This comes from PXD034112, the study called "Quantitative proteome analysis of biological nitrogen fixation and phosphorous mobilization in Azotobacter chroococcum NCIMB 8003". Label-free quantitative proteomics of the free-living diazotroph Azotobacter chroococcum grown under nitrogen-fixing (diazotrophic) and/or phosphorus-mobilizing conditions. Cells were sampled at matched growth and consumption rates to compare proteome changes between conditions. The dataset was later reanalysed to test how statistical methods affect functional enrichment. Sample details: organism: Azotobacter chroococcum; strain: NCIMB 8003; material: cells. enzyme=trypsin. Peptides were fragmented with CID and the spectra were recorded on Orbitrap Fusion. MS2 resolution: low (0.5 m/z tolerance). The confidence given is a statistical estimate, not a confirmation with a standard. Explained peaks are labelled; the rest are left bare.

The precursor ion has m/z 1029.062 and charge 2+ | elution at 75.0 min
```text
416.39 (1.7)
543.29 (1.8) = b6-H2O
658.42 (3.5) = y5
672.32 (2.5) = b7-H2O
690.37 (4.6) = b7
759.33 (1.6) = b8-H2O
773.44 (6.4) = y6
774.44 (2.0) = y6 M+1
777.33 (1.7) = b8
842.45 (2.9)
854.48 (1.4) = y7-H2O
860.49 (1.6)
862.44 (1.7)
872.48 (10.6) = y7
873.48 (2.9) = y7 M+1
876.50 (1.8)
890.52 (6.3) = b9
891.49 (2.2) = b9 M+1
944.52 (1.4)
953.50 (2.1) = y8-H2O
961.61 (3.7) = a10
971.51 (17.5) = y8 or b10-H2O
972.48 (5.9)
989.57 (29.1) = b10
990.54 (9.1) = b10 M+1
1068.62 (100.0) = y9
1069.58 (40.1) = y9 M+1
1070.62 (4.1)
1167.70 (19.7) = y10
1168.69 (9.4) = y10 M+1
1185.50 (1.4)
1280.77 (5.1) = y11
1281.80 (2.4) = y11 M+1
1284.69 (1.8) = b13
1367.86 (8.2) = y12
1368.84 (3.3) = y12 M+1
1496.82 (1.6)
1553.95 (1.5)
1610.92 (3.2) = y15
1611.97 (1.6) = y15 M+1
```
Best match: FGLEGGESLVPVVDEIIQR, very high
Monoisotopic mass: 2056.0841 Da
Explained intensity: 92%
Bond coverage: 8 of 18
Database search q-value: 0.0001
Measured neutral mass: 2056.109 Da
Order taken from the database: F1-E4, G5-E7, P11-V12, E15-R19